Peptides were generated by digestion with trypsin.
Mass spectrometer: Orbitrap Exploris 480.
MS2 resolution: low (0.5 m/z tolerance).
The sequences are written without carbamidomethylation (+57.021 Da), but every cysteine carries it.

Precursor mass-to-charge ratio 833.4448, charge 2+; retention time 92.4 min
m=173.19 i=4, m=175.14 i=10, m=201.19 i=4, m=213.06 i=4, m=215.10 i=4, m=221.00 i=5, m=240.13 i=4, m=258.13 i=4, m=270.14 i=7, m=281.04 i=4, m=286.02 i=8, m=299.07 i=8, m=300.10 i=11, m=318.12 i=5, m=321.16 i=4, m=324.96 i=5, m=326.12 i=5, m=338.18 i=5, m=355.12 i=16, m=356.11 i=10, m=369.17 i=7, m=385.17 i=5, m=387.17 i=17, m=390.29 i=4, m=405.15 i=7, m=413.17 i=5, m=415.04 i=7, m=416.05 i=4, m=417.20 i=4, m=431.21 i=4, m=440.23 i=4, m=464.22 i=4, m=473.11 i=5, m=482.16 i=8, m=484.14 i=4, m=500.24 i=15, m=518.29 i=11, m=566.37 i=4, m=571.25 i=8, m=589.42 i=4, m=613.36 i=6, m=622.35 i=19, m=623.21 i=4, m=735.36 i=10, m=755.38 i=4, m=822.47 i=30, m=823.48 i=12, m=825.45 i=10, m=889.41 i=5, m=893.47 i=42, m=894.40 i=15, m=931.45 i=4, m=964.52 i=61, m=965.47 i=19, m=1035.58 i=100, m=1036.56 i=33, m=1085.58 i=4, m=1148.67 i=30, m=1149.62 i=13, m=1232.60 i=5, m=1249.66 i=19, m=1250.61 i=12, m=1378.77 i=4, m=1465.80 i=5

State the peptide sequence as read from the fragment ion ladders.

Precursor m/z = 833.4448, charge = 2+, neutral mass = 1664.875 Da.

y ladder from the C-terminus, baseline water + proton = 19.018:
y1 175.14: +156.12 = R
y2 338.18: +163.04 = Y
y 622.35: +284.17 = a gap that could be F + H, or H + M(+15.99), or K/Q + R
y 735.36: +113.01 = L/I
y 822.47: +87.11 = S
y 893.47: +71.00 = A
y 964.52: +71.05 = A
y 1035.58: +71.06 = A
y 1148.67: +113.09 = L/I
y 1249.66: +100.99 = T
y 1378.77: +129.11 = E
y 1465.80: +87.03 = S
Delta (MH+ - last y): 200.08 = a gap that could be A + E, or L/I + S, or T + V

Start at 1.007 (a proton) and follow the b series from the N-terminus:
b2 201.19: +200.18 = a gap that could be A + E, or L/I + S, or T + V
b4 417.20: +216.01 = a gap that could be D + T, or E + S
b5 518.29: +101.09 = T
b 931.45: +413.16 = an unread stretch

From these steps alone: [gap 200.18]SETLAAASL[gap 284.17]YR. L = Leu or Ile.

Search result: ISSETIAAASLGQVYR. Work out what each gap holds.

- IS: calculated 200.116, observed 200.18
- GQV: calculated 284.148, observed 284.17
Calculated mass 1664.873 Da; observed 1664.875 Da.

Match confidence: 99%
Peak identities: y10 1035.58, y9 964.52, y8 893.47, y10 isotope 1036.56, y11 1148.67, y7 822.47, y12 1249.66, y5 622.35, y9 isotope 965.47, y8 isotope 894.40, b5-H2O 500.24, y11 isotope 1149.62, y12 isotope 1250.61, y7 isotope 823.48, b5 518.29, y1 175.14, y6 735.36, b3-H2O 270.14, b6-H2O 613.36, y2 338.18, y14 1465.80, y12-NH3 1232.60, b4 417.20, y5 isotope 623.21, y2-NH3 321.16, b8-H2O 755.38, b10 931.45, a2 173.19, y13 1378.77, b2 201.19